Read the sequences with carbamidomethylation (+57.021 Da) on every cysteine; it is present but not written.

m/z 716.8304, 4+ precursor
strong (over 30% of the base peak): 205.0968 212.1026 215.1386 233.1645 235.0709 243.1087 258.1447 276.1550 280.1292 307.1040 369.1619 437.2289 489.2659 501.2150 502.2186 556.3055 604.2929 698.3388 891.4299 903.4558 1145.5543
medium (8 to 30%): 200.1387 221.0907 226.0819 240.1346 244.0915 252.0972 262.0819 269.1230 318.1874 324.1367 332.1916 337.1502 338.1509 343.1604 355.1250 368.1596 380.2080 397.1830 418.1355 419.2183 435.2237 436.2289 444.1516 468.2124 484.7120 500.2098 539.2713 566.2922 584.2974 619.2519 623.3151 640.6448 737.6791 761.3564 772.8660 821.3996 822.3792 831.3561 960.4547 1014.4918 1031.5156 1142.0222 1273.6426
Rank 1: NPGNQAAYEHFETMKNQWIDNVEK via the M+1 peak
Est. probability: 0.60
Other contenders: NPGN[Deamidated]QAAYEHFETMKNQWIDNVEK (confidence 0.15); NPGNQ[Deamidated]AAYEHFETMKNQWIDNVEK (confidence 0.10)
Organism: Homo sapiens
Observed mass: 2863.292 Da (M+1 peak)
Assigned peaks (first sequence): 212.1026 b2, 252.0972 b3-NH3, 258.1447 y2-H2O, 269.1230 b3, 276.1550 y2, 343.1604 internal-IDN, 397.1830 internal-PGNQ, 489.2659 y4, 604.2929 y5, 737.6791 y17+++, 761.3564 y18+++, 891.4299 y14++, 903.4558 y7, 1014.4918 y8-NH3, 1031.5156 y8, 1145.5543 y9, 1273.6426 y10

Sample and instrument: Origin (species): Homo sapiens. Experimental condition: clinical group: rheumatoid arthritis; material: CD56+ NK cells; treatment: tocilizumab; time: 4 months; method: LC-MS/MS Q Exactive. Proteins were digested with trypsin. Fragmentation: HCD.